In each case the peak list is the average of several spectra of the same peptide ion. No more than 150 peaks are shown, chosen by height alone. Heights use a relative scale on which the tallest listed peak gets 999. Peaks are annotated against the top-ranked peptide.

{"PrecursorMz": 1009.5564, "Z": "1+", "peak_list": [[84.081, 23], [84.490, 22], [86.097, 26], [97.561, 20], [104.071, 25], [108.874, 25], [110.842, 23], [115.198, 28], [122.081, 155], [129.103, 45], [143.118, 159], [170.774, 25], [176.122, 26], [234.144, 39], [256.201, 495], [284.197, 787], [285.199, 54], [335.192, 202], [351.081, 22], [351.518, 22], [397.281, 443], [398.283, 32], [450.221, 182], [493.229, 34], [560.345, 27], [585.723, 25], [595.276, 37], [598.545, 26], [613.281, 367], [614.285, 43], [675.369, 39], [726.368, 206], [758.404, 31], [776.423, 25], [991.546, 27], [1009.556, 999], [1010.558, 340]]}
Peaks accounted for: 234.144: y2; 335.192: y3; 450.221: y4; 613.281: y5; 726.368: y6; 284.197: b2; 397.281: b3; 560.345: b4; 675.369: b5; 776.423: b6; 129.103: y1-H2O; 595.276: y5-H2O; 758.404: b6-H2O; 143.118: a1; 256.201: a2; 991.546: p-H2O; 1009.556: p; 493.229: int. IYDT; 84.081: imm. K-NH3; 86.097: imm. L/I; 285.199: b2 isotope; 398.283: b3 isotope; 614.285: y5 isotope; 1010.558: p isotope
Peptide: L[+57.0215]LIYDTSK
Probability correct: 99%
Modified residues: carbamidomethylation on L1
Molecular formula: C46H76N10O15
Calculated monoisotopic mass: 1008.5492 Da
Matched intensity: 91%
Cleavages seen: 5 of 7
Order taken from the database: L1-L2, S7-K8

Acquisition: Fragmentation | HCD.